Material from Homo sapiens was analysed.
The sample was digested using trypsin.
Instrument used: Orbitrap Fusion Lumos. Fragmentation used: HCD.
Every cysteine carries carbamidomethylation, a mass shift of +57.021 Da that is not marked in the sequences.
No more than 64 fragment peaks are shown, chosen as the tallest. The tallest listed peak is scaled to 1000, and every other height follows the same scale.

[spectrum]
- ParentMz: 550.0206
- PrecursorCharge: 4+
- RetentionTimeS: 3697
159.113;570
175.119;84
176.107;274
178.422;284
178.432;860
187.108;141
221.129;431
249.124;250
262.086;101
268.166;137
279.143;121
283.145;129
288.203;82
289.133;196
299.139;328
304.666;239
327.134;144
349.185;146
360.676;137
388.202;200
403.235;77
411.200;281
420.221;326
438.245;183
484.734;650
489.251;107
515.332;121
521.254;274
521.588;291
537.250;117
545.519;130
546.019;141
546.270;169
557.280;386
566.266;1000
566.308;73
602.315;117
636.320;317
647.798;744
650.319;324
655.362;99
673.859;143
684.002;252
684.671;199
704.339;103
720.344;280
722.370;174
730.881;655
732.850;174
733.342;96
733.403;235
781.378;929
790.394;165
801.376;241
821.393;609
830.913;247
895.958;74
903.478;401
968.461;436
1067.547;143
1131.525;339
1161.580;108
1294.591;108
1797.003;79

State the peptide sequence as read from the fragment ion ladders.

The neutral mass is 2196.053 Da for the 4+ precursor at m/z 550.0206.

y ladder as read from the C-terminus, with water plus a proton (19.018) as the base:
y1 175.119: +156.101 = R
y3 349.185: +174.066 = tentatively S + S
y4 420.221: +71.036 = A
y5 557.280: +137.059 = H
y6 720.344: +163.064 = Y
y7 821.393: +101.049 = T
y8 968.461: +147.068 = F
y9 1131.525: +163.064 = Y
y10 1294.591: +163.066 = Y
The last y ion falls 902.47 short of MH+, which corresponds to an open gap

Beginning at a proton (1.007), read the b ions from the N-terminus:
b2 249.124: +248.117 = a gap that may be F + T (this step gives no order)
b4 537.250: +288.126 = a gap that may be C(+57.02) + K (this step gives no order)
b5 636.320: +99.070 = V
b7 790.394: +154.074 = a gap that may be G + P (this step gives no order)
b8 903.478: +113.084 = L/I

These steps get as far as <gap 248.117><gap 288.126>V<gap 154.074>LYYFTYHA<gap 174.066>R, leaving the gaps open. Read L as L or I.

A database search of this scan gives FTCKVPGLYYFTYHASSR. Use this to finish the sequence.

- FT: calculated 248.116, observed 248.117
- C[Carbamidomethyl]K: calculated 288.126, observed 288.126
- PG: calculated 154.074, observed 154.074
- SS: calculated 174.064, observed 174.066
Calculated mass 2196.046 Da; observed 2196.053 Da.

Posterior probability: 0.99
Identified fragments:
* 175.12 = y1
* 221.13 = a2
* 249.12 = b2
* 262.09 = int TC
* 268.17 = int PGL
* 279.14 = y5^2+
* 289.13 = int CK
* 299.14 = int YY-CO
* 327.13 = int YY
* 349.19 = y3
* 360.68 = y6^2+
* 388.20 = int CKV
* 411.20 = y7^2+
* 420.22 = y4
* 484.73 = y8^2+
* 489.25 = int TCKV
* 521.25 = y13^3+
* 521.59 = y13^3+ iso1
* 537.25 = b4
* 545.52 = precursor-H2O^4+
* 557.28 = y5
* 566.27 = y9^2+
* 636.32 = b5
* 647.80 = y10^2+
* 650.32 = y16^3+
* 684.00 = y17^3+
* 704.34 = y11^2+
* 720.34 = y6
* 732.85 = y12^2+
* 781.38 = y13^2+
* 790.39 = b7
* 821.39 = y7
* 830.91 = y14^2+
* 903.48 = b8
* 968.46 = y8
* 1131.53 = y9
* 1294.59 = y10